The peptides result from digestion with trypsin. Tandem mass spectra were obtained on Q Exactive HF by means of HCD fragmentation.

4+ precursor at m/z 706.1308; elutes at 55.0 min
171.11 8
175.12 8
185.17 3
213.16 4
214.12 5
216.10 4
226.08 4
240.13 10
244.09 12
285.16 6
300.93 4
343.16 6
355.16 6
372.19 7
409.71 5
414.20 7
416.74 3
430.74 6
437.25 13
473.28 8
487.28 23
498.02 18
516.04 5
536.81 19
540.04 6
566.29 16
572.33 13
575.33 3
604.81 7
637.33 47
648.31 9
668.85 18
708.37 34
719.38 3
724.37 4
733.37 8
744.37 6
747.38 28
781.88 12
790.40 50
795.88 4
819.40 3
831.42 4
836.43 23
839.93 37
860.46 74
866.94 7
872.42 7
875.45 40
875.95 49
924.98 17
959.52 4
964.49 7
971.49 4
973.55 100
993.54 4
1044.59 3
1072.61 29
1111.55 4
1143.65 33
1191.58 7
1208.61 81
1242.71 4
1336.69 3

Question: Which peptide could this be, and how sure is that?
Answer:
  DGLGPHAVILVAVNEKPFQQAAEYVR (firm, 99%)

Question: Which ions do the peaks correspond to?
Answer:
175.12 y1
437.25 y3
566.29 y4
637.33 y5
708.37 y6
836.43 y7
964.49 y8
1111.55 y9
1208.61 y10
604.81 y10²⁺
1336.69 y11
668.85 y11²⁺
733.37 y12²⁺
790.40 y13²⁺
839.93 y14²⁺
875.45 y15²⁺
924.98 y16²⁺
343.16 b4
648.31 b7
747.38 b8
860.46 b9
430.74 b9²⁺
973.55 b10
487.28 b10²⁺
1072.61 b11
536.81 b11²⁺
1143.65 b12
572.33 b12²⁺
1242.71 b13
993.54 b19²⁺
819.40 y7-NH3
409.71 y7-H2O²⁺
1191.58 y10-NH3
724.37 y12-H2O²⁺
781.88 y13-NH3²⁺
831.42 y14-NH3²⁺
866.94 y15-NH3²⁺
719.38 a8
171.11 GL internal
185.17 VI-CO internal
213.16 VI internal
214.12 VN internal
216.10 NE-CO internal
226.08 NE-H2O internal
244.09 NE internal
285.16 AVN internal
372.19 NEK internal
414.20 AVNE internal
875.95 y15²⁺ isotope